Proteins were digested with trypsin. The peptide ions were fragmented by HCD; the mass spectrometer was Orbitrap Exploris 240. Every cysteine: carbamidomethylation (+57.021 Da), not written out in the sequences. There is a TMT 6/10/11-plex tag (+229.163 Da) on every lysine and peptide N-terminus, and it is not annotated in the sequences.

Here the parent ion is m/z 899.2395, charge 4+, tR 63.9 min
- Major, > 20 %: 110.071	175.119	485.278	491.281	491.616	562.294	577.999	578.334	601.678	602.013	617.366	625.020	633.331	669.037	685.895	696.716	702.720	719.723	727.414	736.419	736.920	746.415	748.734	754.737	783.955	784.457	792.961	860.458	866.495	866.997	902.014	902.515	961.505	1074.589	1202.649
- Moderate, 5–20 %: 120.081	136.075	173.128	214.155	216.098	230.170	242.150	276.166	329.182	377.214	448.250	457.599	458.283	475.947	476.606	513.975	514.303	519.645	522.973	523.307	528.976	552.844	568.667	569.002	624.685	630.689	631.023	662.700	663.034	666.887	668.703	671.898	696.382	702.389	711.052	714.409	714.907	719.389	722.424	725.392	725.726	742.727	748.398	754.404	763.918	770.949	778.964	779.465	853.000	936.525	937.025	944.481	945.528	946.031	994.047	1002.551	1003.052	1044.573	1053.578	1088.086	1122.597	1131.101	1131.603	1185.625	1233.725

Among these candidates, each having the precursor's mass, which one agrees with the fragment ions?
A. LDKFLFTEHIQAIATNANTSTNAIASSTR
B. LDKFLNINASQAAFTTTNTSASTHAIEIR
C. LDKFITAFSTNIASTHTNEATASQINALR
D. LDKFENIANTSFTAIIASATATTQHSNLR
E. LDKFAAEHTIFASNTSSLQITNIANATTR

E
Matched ions (b and y): 3 for A, 3 for B, 4 for C, 3 for D and 30 for E.

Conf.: confident, 99%
Ions assigned:
* 175.119 = y1
* 276.166 = y2
* 377.214 = y3
* 448.250 = y4
* 562.294 = y5
* 633.331 = y6
* 746.415 = y7
* 860.458 = y8
* 961.505 = y9
* 1074.589 = y10
* 1202.649 = y11
* 458.283 = b2
* 552.844 = b6^2
* 1233.725 = b7
* 617.366 = b7^2
* 685.895 = b8^2
* 457.599 = b8^3
* 736.419 = b9^2
* 491.281 = b9^3
* 792.961 = b10^2
* 528.976 = b10^3
* 866.495 = b11^2
* 577.999 = b11^3
* 902.014 = b12^2
* 601.678 = b12^3
* 945.528 = b13^2
* 630.689 = b13^3
* 1002.551 = b14^2
* 668.703 = b14^3
* 702.389 = b15^3
* 944.481 = y9-17
* 1185.625 = y11-17
* 727.414 = b9-18^2
* 783.955 = b10-18^2
* 936.525 = b13-18^2
* 1088.086 = b16-17^2
* 1131.101 = b17-18^2
* 1131.603 = b17-17^2
* 214.155 = int(LQ-28)
* 216.098 = int(NT)
* 242.150 = int(LQ)
* 329.182 = int(SLQ)
* 110.071 = Imm-H
* 120.081 = Imm-F
* 230.170 = intact tag
* 491.616 = b9^3 iso1
* 578.334 = b11^3 iso1
* 602.013 = b12^3 iso1
* 631.023 = b13^3 iso1
* 669.037 = b14^3 iso1
* 702.720 = b15^3 iso1
* 736.920 = b9^2 iso1
* 784.457 = b10-18^2 iso1
* 866.997 = b11^2 iso1
* 902.515 = b12^2 iso1
* 937.025 = b13-18^2 iso1
* 946.031 = b13^2 iso1
* 1003.052 = b14^2 iso1